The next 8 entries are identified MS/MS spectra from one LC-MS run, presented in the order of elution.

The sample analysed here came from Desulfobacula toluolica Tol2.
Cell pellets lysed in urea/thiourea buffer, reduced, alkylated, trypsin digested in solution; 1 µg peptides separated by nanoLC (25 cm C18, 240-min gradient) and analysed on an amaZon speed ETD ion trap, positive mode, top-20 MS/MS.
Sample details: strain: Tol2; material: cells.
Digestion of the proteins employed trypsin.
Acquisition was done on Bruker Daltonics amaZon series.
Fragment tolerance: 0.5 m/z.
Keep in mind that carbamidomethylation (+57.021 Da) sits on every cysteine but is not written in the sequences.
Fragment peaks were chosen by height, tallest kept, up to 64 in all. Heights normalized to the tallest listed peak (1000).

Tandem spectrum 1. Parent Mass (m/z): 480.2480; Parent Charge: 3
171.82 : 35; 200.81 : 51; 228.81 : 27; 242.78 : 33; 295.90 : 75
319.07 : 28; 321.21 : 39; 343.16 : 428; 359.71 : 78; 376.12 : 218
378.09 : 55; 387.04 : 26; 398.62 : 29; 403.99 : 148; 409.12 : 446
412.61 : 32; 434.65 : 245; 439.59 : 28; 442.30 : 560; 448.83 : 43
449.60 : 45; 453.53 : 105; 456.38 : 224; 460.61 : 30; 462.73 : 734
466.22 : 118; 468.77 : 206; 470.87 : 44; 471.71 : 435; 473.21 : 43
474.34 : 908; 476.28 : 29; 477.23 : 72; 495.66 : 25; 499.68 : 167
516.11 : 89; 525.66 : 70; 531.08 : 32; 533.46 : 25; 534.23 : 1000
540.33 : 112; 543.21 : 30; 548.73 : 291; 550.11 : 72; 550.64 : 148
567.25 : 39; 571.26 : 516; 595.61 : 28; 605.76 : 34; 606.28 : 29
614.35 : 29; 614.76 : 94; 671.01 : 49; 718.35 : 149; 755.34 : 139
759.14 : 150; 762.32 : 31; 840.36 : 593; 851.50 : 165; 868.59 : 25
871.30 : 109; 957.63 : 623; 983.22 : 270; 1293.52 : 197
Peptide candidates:
#1 NPQTGKEIDIPAR - almost certain, 99%
Modifications: none
Calculated monoisotopic mass: 1437.7576 Da
Error: -24.6 ppm
Source protein: HupA: DNA-binding protein HU 1 (hupA, K0NLG9)
Residues whose order the peaks leave open: K6-E7, P11-R13
Annotation: y4++ = 228.81; y3 = 343.16; b7++ = 378.09; b8++ = 434.65; y12+++ = 442.30; y4 = 456.38; y8++ = 471.71; parent-H2O+++ = 474.34; y9++ = 499.68; b10++ = 548.73; y10++ = 550.64; y5 = 571.26; y11++ = 614.76; b7 = 755.34

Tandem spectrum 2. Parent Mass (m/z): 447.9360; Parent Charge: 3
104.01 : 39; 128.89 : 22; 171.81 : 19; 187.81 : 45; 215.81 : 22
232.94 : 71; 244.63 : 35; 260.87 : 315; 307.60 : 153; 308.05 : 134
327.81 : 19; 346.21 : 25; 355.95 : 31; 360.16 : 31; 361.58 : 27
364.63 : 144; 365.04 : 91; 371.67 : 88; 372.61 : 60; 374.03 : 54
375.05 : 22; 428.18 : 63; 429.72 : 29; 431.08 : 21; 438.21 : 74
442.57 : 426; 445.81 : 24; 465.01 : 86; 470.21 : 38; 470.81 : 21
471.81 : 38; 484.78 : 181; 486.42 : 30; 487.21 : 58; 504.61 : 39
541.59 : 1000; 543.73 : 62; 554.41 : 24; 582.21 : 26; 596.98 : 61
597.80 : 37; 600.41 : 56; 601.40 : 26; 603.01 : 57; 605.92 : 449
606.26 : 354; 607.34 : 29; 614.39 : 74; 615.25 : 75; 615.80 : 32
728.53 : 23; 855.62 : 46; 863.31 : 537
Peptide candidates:
#1 MEIILKPTGIVK - almost certain, 99%
Modifications: none
Calculated monoisotopic mass: 1340.8101 Da
Error: -17.8 ppm
Source protein: Conserved uncharacterized protein, UPF0066 (TOL2_C39050, K0NKI4)
Residues whose order the peaks leave open: P7-K12
Annotation: b2 = 260.87; y6++ = 307.60; a3 = 346.21; b6++ = 364.63; y7++ = 371.67; b3 = 374.03; y9++ = 484.78; b4 = 487.21; y10++ = 541.59; b5 = 600.41; b5 M+1 = 601.40; y11++ = 605.92; y6 = 614.39; b6 = 728.53; y8 = 855.62

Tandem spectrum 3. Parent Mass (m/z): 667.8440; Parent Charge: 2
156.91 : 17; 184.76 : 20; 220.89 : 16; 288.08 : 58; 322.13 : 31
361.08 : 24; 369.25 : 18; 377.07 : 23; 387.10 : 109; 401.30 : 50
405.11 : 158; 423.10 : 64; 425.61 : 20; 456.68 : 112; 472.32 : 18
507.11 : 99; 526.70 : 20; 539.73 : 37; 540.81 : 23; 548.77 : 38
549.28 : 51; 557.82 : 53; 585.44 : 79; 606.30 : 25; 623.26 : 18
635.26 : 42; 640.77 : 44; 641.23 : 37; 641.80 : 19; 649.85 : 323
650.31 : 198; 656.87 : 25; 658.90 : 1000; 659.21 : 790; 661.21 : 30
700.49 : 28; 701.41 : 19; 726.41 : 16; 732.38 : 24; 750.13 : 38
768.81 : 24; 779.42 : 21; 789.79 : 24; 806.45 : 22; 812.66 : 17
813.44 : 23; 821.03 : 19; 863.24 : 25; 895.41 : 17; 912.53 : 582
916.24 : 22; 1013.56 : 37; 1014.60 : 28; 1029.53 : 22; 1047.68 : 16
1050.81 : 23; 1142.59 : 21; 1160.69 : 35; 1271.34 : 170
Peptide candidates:
#1 YGTTPDDLALIR - almost certain, 99%
Modifications: none
Calculated monoisotopic mass: 1333.6878 Da
Error: -10.7 ppm
Source protein: propanoyl-CoA C-acyltransferase (TOL2_C11420, K0NE83)
Residues whose order the peaks leave open: Y1-G2, P5-D6
Annotation: y2 = 288.08; b3 = 322.13; y3 = 401.30; b4-H2O = 405.11; b4 = 423.10; y8++ = 456.68; y4 = 472.32; y9++ = 507.11; y10++ = 557.82; y5 = 585.44; b6 = 635.26; parent-H2O++ = 658.90; y6 = 700.49; b7-H2O = 732.38; b8 = 863.24; y8 = 912.53; y9 = 1013.56; y9 M+1 = 1014.60; b10-H2O = 1029.53; b11-H2O = 1142.59; b11 = 1160.69

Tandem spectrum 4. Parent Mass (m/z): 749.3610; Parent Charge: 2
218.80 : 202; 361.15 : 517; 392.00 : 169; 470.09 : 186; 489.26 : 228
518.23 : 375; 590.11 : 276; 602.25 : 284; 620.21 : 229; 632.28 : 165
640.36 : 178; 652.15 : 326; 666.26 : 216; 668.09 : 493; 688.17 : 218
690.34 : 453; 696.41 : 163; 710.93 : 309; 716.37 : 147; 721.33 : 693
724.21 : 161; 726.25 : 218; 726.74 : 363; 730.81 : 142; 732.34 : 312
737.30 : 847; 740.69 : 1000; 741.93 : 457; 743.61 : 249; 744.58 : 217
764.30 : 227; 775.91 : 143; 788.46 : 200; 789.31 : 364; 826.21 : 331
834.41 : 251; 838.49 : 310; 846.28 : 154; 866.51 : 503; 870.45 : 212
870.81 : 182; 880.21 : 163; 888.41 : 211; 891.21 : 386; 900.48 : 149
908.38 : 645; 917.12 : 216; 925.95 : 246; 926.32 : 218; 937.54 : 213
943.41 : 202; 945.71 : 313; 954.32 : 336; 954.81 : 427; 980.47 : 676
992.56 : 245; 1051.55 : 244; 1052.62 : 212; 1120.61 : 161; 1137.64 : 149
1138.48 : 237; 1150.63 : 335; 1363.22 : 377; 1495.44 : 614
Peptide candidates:
#1 FAEVANEFTQTIK - almost certain, 99%
Modifications: none
Calculated monoisotopic mass: 1496.7511 Da
Error: -29.1 ppm
Source protein: MvhD2: methyl-viologen-reducing hydrogenase, delta subunit (mvhD2, K0N5C9)
Residues whose order the peaks leave open: F1-A2, T11-K13
Annotation: y3 = 361.15; y4 = 489.26; b5 = 518.23; y5 = 590.11; b6 = 632.28; y11++ = 640.36; y6 = 737.30; parent-H2O++ = 740.69; y7 = 866.51; b8 = 908.38; y8 = 980.47; y9 = 1051.55; b10 = 1137.64; y10 = 1150.63

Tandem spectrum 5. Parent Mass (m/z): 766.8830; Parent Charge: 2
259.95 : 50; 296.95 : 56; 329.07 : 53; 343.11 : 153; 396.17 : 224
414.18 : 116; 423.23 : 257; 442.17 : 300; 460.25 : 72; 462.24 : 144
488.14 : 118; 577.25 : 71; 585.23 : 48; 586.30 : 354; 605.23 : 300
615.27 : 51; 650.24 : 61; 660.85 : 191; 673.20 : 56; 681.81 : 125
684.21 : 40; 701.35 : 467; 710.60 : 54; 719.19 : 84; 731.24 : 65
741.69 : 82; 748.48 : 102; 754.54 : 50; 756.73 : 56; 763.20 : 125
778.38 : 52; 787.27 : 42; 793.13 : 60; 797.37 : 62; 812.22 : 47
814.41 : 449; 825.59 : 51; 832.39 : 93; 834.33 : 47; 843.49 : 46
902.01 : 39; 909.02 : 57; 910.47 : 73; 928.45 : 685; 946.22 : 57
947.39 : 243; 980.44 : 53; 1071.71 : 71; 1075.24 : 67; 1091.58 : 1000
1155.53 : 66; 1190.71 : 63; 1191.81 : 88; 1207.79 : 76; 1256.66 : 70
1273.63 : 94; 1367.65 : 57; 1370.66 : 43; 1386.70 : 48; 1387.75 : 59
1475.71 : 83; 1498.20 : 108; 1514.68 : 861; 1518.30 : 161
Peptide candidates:
#1 LGGDVYNLDYYIK - almost certain, 99%
Modifications: none
Calculated monoisotopic mass: 1531.7559 Da
Error: -2.9 ppm
Source protein: PycB: pyruvate carboxylase, subunit B (pycB, K0NAT6)
Residues whose order the peaks leave open: L1-G2, G3-D4
Annotation: b4 = 343.11; a5 = 414.18; y3 = 423.23; b5 = 442.17; a6 = 577.25; y4 = 586.30; b6 = 605.23; y11++ = 681.81; y5-NH3 = 684.21; y5 = 701.35; b7 = 719.19; y6-NH3 = 797.37; y6 = 814.41; b8 = 832.39; y7-H2O = 910.47; y7 = 928.45; b9 = 947.39; y8 = 1091.58; y9 = 1190.71; b11-NH3 = 1256.66; b11 = 1273.63; b12 = 1386.70

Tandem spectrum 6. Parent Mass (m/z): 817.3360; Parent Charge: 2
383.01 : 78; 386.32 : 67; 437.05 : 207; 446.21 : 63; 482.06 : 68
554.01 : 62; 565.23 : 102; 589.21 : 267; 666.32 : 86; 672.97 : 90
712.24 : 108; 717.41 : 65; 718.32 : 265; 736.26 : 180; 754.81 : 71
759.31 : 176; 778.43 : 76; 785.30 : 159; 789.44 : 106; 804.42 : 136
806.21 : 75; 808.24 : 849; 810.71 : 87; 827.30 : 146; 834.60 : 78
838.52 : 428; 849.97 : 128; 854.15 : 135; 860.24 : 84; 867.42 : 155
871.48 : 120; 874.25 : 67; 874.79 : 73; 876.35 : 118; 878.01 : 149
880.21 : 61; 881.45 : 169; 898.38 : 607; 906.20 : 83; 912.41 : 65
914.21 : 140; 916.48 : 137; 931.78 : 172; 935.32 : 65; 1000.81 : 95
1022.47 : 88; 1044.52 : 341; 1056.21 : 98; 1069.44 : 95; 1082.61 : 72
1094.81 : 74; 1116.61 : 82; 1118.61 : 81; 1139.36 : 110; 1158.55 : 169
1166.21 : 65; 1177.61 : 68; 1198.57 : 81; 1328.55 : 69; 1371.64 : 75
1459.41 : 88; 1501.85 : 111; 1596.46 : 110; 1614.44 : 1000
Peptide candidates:
#1 ASMDALFADFQDM(+15.99)R - almost certain, 99%
Modifications: oxidation on M13
Calculated monoisotopic mass: 1632.6912 Da
Error: -20.7 ppm
Source protein: DsrB: sulfite reductase, dissimilatory-type, beta subunit (dsrB, K0NCW7)
Residues whose order the peaks leave open: A1-M3, D4-A5, D12-M13
Annotation: y3 = 437.05; y4 = 565.23; b6 = 589.21; y11++ = 672.97; y5 = 712.24; b7-H2O = 718.32; b7 = 736.26; parent-H2O++ = 808.24; y6 = 827.30; y7-H2O = 880.21; y7 = 898.38; b10 = 1069.44; y9 = 1158.55; b13 = 1459.41

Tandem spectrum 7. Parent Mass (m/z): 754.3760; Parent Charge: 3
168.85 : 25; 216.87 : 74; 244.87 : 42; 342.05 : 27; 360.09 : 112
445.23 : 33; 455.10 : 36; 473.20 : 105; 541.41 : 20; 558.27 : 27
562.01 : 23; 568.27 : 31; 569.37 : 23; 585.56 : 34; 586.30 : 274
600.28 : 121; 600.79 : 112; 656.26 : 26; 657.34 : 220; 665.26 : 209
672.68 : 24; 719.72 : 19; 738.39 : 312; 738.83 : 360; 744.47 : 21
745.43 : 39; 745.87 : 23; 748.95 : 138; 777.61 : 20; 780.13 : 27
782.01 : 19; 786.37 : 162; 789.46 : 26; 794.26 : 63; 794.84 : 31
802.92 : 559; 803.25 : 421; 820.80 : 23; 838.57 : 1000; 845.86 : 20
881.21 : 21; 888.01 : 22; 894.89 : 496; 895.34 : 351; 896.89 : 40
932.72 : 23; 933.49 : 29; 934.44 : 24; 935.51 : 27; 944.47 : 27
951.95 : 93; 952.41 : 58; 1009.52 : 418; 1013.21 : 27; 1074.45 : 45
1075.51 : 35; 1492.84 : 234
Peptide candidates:
#1 IMDLLAEFEPVSSVNRPSEK - highly likely, 90%
Modifications: none
Calculated monoisotopic mass: 2260.1409 Da
Error: -15.4 ppm
Source protein: Phasin domain-containing protein (TOL2_C36910, K0NP17)
Residues whose order the peaks leave open: M2-D3, P10-K20
Annotation: b3-H2O = 342.05; b3 = 360.09; a4 = 445.23; b4-H2O = 455.10; b4 = 473.20; a5 = 558.27; b5-H2O = 568.27; b5 = 586.30; y11++ = 600.28; b6 = 657.34; y12++ = 665.26; y13++ = 738.83; b7 = 786.37; y14++ = 802.92; y15++ = 838.57; y16++ = 894.89; b8 = 933.49; y17++ = 951.95; y19++ = 1074.45

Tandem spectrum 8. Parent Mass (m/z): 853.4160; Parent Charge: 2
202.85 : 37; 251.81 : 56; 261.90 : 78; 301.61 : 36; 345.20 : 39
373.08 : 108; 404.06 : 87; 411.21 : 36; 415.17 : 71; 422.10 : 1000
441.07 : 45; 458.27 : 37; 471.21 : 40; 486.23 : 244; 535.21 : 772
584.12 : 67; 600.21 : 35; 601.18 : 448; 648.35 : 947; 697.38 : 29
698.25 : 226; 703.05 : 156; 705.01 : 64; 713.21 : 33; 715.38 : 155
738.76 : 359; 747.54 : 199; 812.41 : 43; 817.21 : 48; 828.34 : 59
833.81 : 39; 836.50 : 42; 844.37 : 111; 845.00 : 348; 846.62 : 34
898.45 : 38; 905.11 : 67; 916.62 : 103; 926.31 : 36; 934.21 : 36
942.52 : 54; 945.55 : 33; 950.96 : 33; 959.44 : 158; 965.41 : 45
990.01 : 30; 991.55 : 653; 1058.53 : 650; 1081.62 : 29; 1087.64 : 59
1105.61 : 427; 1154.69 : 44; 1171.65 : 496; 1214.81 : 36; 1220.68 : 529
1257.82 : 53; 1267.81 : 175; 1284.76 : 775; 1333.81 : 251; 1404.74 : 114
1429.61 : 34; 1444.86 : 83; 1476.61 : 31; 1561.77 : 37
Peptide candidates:
#1 MVAALDNPFVLICDK - almost certain, 99%
Modifications: only the fixed ones
Calculated monoisotopic mass: 1704.8579 Da
Error: -23.7 ppm
Source protein: Chaperonin GroEL (groL, K0NLE7)
Residues whose order the peaks leave open: M1-V2, D14-K15
Annotation: a4 = 345.20; b4 = 373.08; y3 = 422.10; a5 = 458.27; b5 = 486.23; y4 = 535.21; b6 = 601.18; y5 = 648.35; b7-H2O = 697.38; b7-NH3 = 698.25; y12++ = 703.05; b7 = 715.38; y13++ = 738.76; y6 = 747.54; b8 = 812.41; parent-H2O++ = 844.37; b9-NH3 = 942.52; b9 = 959.44; y8 = 991.55; b10 = 1058.53; y9-H2O = 1087.64; y9 = 1105.61; b11-NH3 = 1154.69; b11 = 1171.65; y10 = 1220.68; b12-NH3 = 1267.81; b12 = 1284.76; y11 = 1333.81; y12 = 1404.74; b13 = 1444.86